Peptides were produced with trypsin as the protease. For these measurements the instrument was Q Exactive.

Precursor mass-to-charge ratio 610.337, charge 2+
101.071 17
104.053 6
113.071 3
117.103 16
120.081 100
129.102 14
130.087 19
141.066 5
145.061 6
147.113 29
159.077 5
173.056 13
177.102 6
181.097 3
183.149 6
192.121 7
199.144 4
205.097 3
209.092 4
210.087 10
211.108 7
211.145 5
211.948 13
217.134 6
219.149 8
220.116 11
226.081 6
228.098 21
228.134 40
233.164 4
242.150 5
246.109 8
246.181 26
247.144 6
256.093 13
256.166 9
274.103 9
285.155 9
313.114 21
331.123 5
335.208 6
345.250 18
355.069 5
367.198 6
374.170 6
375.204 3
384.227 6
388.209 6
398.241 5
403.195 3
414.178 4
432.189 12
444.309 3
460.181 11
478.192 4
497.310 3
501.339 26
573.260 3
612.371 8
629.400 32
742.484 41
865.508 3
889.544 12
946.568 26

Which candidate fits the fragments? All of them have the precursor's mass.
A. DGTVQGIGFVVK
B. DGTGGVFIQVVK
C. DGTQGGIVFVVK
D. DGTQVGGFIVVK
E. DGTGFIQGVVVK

E - DGTGFIQGVVVK.

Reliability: 0.99
Annotation:
101.071  immonium Q
120.081  immonium F
129.102  y1-H2O
130.087  y1-NH3
141.066  internal-GT-H2O
145.061  a2
147.113  y1
159.077  internal-GT
173.056  b2
177.102  internal-GF-CO
199.144  internal-VV
205.097  internal-GF
242.150  internal-IQ
246.109  a3
246.181  y2
256.093  b3-H2O
256.166  internal-GVV
274.103  b3
285.155  internal-QGV
313.114  b4-H2O
331.123  b4
345.250  y3
384.227  internal-QGVV
398.241  internal-IQGV
460.181  b5-H2O
478.192  b5
501.339  y5
573.260  b6-H2O
612.371  y6-NH3
629.400  y6
742.484  y7
889.544  y8
946.568  y9